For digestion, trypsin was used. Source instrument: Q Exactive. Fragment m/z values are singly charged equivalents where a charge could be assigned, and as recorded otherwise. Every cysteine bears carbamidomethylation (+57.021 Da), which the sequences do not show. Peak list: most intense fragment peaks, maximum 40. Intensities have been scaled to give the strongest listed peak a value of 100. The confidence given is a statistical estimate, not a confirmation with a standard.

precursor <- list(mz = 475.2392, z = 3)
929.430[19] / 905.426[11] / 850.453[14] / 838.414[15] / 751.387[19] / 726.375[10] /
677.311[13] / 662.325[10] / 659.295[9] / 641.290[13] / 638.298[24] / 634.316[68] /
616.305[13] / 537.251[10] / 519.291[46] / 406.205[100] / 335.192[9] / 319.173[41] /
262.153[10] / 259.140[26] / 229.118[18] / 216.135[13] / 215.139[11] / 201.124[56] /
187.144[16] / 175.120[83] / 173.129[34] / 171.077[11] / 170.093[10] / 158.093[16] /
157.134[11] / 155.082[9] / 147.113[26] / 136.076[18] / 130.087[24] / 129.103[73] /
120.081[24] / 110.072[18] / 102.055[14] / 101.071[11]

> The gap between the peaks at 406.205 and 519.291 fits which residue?
The gap comes to 113.086. The residue that fits is leucine or isoleucine (L/I), residue mass 113.084.

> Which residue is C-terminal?
R, arginine.

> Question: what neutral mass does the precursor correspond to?
M = (m/z − 1.00728) × 3 = 1422.696 Da.

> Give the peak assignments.
y(1) (175.120), y(2) (262.153), y(3) (319.173), y(4) (406.205), y(5) (519.291), y(6) (634.316), b(2) (216.135), b(7) (677.311), b(9) (905.426), y(1)-NH3 (158.093), y(6)-H2O (616.305), b(7)-H2O (659.295), int. LS-CO (173.129), int. TL-CO (187.144), int. LS (201.124), int. TL (215.139), int. LD (229.118), imm(E) (102.055)

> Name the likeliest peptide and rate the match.
SKESGSTLDLSGSR
Reliability: near certain, 99%
Other possibilities: none

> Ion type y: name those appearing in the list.
y1, y2, y3, y4, y5 and y6.